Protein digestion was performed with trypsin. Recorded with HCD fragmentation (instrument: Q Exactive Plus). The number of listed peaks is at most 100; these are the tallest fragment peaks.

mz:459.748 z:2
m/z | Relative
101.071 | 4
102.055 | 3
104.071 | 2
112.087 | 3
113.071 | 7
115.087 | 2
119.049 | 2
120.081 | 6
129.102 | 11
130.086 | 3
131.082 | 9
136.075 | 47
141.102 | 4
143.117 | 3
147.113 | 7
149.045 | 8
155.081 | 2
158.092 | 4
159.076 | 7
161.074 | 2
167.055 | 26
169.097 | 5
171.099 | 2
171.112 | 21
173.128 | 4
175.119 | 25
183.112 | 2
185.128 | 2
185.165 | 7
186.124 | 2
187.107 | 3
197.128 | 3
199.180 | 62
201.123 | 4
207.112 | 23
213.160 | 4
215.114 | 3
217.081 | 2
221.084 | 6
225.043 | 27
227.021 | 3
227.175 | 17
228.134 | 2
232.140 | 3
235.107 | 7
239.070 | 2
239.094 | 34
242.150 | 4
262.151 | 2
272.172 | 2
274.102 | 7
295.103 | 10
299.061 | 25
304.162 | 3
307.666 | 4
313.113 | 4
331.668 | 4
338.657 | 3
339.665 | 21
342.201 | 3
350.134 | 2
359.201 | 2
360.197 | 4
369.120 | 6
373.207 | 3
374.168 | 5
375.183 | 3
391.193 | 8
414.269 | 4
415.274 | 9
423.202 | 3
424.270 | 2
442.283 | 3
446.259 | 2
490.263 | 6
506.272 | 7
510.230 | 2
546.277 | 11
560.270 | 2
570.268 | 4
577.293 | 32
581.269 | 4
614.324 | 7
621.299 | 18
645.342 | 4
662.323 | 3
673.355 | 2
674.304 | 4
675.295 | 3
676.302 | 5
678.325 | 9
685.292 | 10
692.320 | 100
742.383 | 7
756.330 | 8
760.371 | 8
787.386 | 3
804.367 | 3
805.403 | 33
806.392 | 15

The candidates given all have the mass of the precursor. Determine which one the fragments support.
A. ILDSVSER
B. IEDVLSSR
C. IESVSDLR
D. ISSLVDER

Answer: A
A count of matched b and y ions gives 9 for A, 3 for B, 3 for C and 4 for D.

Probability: 99%
Ion assignments: 692.320 y6; 199.180 a2; 805.403 y7; 577.293 y5; 175.119 y1; 227.175 b2; 391.193 y3; 490.263 y4; 374.168 y3-NH3; 674.304 y6-H2O; 158.092 y1-NH3; 102.055 Imm-E; 342.201 b3; 112.087 Imm-R-NH3; 787.386 y7-H2O; 675.295 y6-NH3; 304.162 y2; 560.270 y5-NH3
Probable co-eluting peptide: YADFTM[+15.9949]R, charge 2, m/z 460.20; its peaks: 235.107 b2; 350.134 b3; 423.202 y3; 570.268 y4; 685.292 y5; 756.330 y6